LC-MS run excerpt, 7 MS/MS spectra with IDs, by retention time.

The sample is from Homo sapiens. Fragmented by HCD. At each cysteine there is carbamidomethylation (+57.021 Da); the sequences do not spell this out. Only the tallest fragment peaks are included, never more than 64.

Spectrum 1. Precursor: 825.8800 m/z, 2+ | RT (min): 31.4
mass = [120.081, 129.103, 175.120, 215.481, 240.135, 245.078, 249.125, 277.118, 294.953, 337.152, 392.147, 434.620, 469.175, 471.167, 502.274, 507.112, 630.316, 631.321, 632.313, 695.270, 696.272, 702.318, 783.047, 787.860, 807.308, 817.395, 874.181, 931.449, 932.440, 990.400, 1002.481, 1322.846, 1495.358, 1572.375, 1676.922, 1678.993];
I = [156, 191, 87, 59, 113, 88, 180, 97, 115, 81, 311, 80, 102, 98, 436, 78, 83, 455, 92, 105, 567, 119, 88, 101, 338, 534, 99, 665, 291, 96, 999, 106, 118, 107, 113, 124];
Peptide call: FEDEKANWEAQQR - confident
PTMs: none
Monoisotopic mass: 1649.7434 Da
What each peak is: 175.120 [y1]; 502.274 [y4]; 631.321 [y5]; 817.395 [y6]; 931.449 [y7]; 1002.481 [y8]; 630.316 [y10²⁺]; 277.118 [b2]; 392.147 [b3]; 702.318 [b6-H2O]; 249.125 [a2]; 245.078 [int. ED]; 120.081 [imm. F]

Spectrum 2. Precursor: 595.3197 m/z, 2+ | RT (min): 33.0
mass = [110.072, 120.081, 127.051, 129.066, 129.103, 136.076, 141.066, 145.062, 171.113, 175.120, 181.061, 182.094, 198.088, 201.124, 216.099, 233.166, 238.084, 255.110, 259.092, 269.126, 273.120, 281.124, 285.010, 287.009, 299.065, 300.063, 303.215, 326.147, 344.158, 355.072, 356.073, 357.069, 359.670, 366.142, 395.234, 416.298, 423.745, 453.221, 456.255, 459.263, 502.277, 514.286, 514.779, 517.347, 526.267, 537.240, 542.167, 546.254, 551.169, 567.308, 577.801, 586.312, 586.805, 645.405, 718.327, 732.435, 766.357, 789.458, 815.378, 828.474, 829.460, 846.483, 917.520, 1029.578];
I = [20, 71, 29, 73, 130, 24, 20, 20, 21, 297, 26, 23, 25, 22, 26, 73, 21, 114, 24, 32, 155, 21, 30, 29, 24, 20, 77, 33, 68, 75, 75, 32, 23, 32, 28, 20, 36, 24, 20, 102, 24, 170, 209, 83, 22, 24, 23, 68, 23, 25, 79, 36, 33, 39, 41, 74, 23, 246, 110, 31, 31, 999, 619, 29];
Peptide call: GSQAGGSQTLKR - confident
PTMs: none
Monoisotopic mass: 1188.6211 Da
What each peak is: 175.120 [y1]; 303.215 [y2]; 416.298 [y3]; 517.347 [y4]; 645.405 [y5]; 732.435 [y6]; 789.458 [y7]; 395.234 [y7²⁺]; 846.483 [y8]; 423.745 [y8²⁺]; 917.520 [y9]; 459.263 [y9²⁺]; 145.062 [b2]; 273.120 [b3]; 344.158 [b4]; 828.474 [y8-H2O]; 829.460 [y8-NH3]; 514.286 [y10-H2O²⁺]; 514.779 [y10-NH3²⁺]; 127.051 [b2-H2O]; 255.110 [b3-H2O]; 326.147 [b4-H2O]; 586.312 [precursor-H2O²⁺]; 586.805 [precursor-NH3²⁺]; 129.066 [int. AG]; 198.088 [int. SQ-H2O]; 216.099 [int. SQ]

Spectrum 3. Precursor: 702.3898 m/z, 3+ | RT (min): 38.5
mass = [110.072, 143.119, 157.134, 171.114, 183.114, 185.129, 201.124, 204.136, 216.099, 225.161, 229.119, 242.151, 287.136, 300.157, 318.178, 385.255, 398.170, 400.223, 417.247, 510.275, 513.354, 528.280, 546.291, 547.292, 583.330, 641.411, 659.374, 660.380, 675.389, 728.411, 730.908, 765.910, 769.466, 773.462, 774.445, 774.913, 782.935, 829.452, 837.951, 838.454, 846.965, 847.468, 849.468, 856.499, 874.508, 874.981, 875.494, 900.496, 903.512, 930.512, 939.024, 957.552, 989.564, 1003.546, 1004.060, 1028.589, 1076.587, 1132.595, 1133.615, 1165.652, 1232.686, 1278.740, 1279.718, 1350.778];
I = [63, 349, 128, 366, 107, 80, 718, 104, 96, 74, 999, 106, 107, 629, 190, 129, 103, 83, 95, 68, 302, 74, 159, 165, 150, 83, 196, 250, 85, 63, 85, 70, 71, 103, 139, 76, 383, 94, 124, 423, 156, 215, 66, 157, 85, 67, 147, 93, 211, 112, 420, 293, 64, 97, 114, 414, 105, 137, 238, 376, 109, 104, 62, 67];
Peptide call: VEALQSQALHATSQQPLRK - confident
PTMs: none
Monoisotopic mass: 2104.1389 Da
What each peak is: 513.354 [y4]; 641.411 [y5]; 769.466 [y6]; 856.499 [y7]; 957.552 [y8]; 1028.589 [y9]; 1165.652 [y10]; 583.330 [y10²⁺]; 1278.740 [y11]; 675.389 [y12²⁺]; 782.935 [y14²⁺]; 846.965 [y15²⁺]; 903.512 [y16²⁺]; 939.024 [y17²⁺]; 1003.546 [y18²⁺]; 229.119 [b2]; 300.157 [b3]; 730.908 [y13-NH3²⁺]; 837.951 [y15-H2O²⁺]; 838.454 [y15-NH3²⁺]; 930.512 [y17-NH3²⁺]; 201.124 [a2]; 157.134 [int. AL-CO]; 185.129 [int. AL]; 216.099 [int. QS]; 242.151 [int. LQ]; 287.136 [int. SQA]; 400.223 [int. ALQS]; 110.072 [imm. H]; 847.468 [y15²⁺+i]
Further peaks fit a co-eluting peptide: AVVGSNTIIEVNGK, 2+, precursor 700.89. Ions: 171.114 [b2]; 204.136 [y2]; 318.178 [y3]; 417.247 [y4]; 528.280 [b6]; 546.291 [y5]; 659.374 [y6]

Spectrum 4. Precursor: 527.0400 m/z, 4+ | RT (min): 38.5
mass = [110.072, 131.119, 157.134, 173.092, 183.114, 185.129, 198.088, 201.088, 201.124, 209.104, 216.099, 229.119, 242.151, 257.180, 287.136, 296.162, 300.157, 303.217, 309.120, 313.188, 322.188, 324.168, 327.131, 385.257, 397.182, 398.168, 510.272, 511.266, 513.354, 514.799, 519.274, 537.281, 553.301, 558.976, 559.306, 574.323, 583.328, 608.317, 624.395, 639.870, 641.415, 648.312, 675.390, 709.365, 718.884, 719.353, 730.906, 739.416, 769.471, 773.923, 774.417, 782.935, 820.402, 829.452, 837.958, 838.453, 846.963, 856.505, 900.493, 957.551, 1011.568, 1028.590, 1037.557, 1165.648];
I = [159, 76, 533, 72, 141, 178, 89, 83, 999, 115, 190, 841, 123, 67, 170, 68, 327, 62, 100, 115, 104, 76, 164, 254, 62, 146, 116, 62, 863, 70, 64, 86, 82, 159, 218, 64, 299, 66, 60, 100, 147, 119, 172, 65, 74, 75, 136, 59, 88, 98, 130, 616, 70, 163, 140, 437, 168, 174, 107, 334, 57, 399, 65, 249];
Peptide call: VEALQSQALHATSQQPLRK - fairly confident
PTMs: none
Monoisotopic mass: 2104.1389 Da
What each peak is: 303.217 [y2]; 513.354 [y4]; 257.180 [y4²⁺]; 641.415 [y5]; 769.471 [y6]; 856.505 [y7]; 957.551 [y8]; 1028.590 [y9]; 514.799 [y9²⁺]; 1165.648 [y10]; 583.328 [y10²⁺]; 639.870 [y11²⁺]; 675.390 [y12²⁺]; 739.416 [y13²⁺]; 782.935 [y14²⁺]; 846.963 [y15²⁺]; 229.119 [b2]; 300.157 [b3]; 1011.568 [y9-NH3]; 574.323 [y10-H2O²⁺]; 730.906 [y13-NH3²⁺]; 773.923 [y14-H2O²⁺]; 774.417 [y14-NH3²⁺]; 837.958 [y15-H2O²⁺]; 838.453 [y15-NH3²⁺]; 201.124 [a2]; 157.134 [int. AL-CO]; 173.092 [int. AT]; 185.129 [int. AL]; 198.088 [int. QS-H2O]; 201.088 [int. EA]; 209.104 [int. HA]; 216.099 [int. QS]; 242.151 [int. LQ]; 287.136 [int. SQA]; 313.188 [int. ALQ]; 322.188 [int. ALH]; 397.182 [int. HATS]; 110.072 [imm. H]

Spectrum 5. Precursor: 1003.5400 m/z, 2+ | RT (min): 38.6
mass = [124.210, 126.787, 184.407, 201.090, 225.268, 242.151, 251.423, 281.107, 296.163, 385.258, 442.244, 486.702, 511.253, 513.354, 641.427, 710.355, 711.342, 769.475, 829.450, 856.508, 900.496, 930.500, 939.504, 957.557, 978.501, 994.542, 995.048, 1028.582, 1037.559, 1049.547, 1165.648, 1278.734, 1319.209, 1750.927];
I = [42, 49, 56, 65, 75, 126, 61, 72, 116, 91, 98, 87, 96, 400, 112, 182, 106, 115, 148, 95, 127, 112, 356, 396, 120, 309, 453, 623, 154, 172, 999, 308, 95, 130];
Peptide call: EALQSQALHATSQQPLRK - fairly confident
PTMs: none
Monoisotopic mass: 2005.0705 Da
What each peak is: 513.354 [y4]; 641.427 [y5]; 769.475 [y6]; 856.508 [y7]; 957.557 [y8]; 1028.582 [y9]; 1165.648 [y10]; 1278.734 [y11]; 201.090 [b2]; 978.501 [b9]; 1049.547 [b10]; 930.500 [b17²⁺]; 296.163 [b3-H2O]; 511.253 [b5-H2O]; 710.355 [b7-H2O]; 711.342 [b7-NH3]; 994.542 [precursor-H2O²⁺]; 995.048 [precursor-NH3²⁺]; 242.151 [int. LQ]

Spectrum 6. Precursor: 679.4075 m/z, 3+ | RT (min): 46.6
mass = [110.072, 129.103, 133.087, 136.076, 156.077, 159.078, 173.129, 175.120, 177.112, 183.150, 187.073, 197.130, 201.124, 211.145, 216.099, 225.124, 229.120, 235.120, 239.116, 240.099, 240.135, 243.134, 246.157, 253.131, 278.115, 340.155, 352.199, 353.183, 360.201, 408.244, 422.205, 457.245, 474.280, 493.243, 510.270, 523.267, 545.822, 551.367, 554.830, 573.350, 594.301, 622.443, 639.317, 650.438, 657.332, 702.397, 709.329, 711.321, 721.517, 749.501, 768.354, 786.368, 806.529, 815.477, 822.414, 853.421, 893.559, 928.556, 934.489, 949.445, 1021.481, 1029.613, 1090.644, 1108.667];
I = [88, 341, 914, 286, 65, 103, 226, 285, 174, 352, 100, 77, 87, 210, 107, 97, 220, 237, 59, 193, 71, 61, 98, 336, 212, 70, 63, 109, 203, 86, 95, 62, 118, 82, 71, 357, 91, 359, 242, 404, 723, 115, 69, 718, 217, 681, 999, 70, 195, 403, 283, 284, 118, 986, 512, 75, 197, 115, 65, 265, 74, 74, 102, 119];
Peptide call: RLPLAVVGSNTIIEVNGKR - confident
PTMs: none
Monoisotopic mass: 2035.1902 Da
What each peak is: 175.120 [y1]; 474.280 [y4]; 573.350 [y5]; 702.397 [y6]; 815.477 [y7]; 408.244 [y7²⁺]; 928.556 [y8]; 1029.613 [y9]; 551.367 [b5]; 650.438 [b6]; 749.501 [b7]; 806.529 [b8]; 893.559 [b9]; 1108.667 [b11]; 554.830 [b11²⁺]; 1090.644 [b11-H2O]; 545.822 [b11-H2O²⁺]; 622.443 [a6]; 721.517 [a7]

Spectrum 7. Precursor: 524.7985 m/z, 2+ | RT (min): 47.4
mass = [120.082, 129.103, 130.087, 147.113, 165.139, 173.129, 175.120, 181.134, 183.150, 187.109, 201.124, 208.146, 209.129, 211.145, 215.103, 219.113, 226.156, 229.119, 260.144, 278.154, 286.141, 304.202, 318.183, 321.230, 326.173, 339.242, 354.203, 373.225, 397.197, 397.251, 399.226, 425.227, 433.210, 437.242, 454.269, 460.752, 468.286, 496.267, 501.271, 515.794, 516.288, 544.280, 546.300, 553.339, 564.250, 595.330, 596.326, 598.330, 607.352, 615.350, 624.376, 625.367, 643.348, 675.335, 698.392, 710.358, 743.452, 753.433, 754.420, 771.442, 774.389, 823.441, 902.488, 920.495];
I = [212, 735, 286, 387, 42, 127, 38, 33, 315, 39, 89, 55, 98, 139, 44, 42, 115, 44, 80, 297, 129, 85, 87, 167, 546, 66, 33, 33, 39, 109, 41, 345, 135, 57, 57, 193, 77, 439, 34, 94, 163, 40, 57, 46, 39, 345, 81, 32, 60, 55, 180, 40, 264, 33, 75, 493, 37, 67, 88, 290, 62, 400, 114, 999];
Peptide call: KPLDVAFMK - confident
PTMs: none
Monoisotopic mass: 1047.5787 Da
What each peak is: 147.113 [y1]; 278.154 [y2]; 425.227 [y3]; 595.330 [y5]; 710.358 [y6]; 823.441 [y7]; 920.495 [y8]; 460.752 [y8²⁺]; 226.156 [b2]; 339.242 [b3]; 454.269 [b4]; 553.339 [b5]; 624.376 [b6]; 771.442 [b7]; 902.488 [b8]; 129.103 [y1-H2O]; 130.087 [y1-NH3]; 260.144 [y2-H2O]; 208.146 [b2-H2O]; 209.129 [b2-NH3]; 321.230 [b3-H2O]; 437.242 [b4-NH3]; 607.352 [b6-NH3]; 753.433 [b7-H2O]; 754.420 [b7-NH3]; 743.452 [a7]; 515.794 [precursor-H2O²⁺]; 516.288 [precursor-NH3²⁺]; 183.150 [int. PL-CO]; 187.109 [int. DV-CO]; 201.124 [int. LD-CO]; 211.145 [int. PL]; 215.103 [int. DV]; 219.113 [int. AF]; 229.119 [int. LD]; 286.141 [int. DVA]; 318.183 [int. VAF]; 326.173 [int. PLD]; 399.226 [int. LDVA]; 433.210 [int. DVAF]; 643.348 [int. PLDVAF]; 120.082 [imm. F]